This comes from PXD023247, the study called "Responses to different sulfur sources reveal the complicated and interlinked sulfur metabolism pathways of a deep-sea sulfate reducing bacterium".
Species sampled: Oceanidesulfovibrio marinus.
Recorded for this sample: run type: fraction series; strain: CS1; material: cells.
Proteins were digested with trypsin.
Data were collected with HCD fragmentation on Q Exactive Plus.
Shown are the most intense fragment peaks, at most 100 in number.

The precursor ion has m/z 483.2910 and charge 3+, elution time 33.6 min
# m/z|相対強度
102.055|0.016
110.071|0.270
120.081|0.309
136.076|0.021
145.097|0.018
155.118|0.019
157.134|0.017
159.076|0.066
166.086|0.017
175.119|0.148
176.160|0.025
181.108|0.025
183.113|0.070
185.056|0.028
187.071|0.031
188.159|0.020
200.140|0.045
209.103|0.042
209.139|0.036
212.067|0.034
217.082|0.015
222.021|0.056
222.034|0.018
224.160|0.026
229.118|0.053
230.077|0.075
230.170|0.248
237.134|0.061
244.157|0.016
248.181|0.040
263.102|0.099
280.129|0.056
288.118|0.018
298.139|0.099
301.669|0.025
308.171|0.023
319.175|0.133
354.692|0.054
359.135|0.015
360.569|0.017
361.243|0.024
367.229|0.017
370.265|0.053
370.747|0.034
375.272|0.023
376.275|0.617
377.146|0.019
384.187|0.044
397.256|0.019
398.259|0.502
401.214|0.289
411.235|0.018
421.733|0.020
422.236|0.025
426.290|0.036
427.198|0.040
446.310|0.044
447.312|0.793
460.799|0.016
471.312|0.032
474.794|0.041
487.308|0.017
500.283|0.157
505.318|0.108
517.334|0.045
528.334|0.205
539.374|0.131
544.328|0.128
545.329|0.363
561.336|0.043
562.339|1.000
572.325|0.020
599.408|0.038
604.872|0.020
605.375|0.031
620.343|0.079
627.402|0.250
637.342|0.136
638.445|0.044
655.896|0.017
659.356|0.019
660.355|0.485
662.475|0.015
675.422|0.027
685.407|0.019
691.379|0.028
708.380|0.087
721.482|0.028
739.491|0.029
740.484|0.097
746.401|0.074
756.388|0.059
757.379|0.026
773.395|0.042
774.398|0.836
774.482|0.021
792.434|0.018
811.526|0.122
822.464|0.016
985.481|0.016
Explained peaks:
  175.12 y1
  401.21 y3
  500.28 y4
  637.34 y5
  319.18 y5 2+
  708.38 y6
  354.69 y6 2+
  411.24 y7 2+
  471.31 b3
  528.33 b4
  627.40 b5
  740.48 b6
  811.53 b7
  474.79 b8 2+
  384.19 y3-NH3
  599.41 a5
  308.17 internal AHV
  102.06 imm. E
  110.07 imm. H
  230.17 whole tag
Putative peptide: (+229.16)-GALGVLAHVPER
Conf.: confident, 99%
Modifications: a TMT 6/10/11-plex tag on the N-terminus | Precursor mass error: +0.1 ppm | Intensity explained: 24% | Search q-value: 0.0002 | Residues whose order the peaks leave open: G1-L3, P10-E11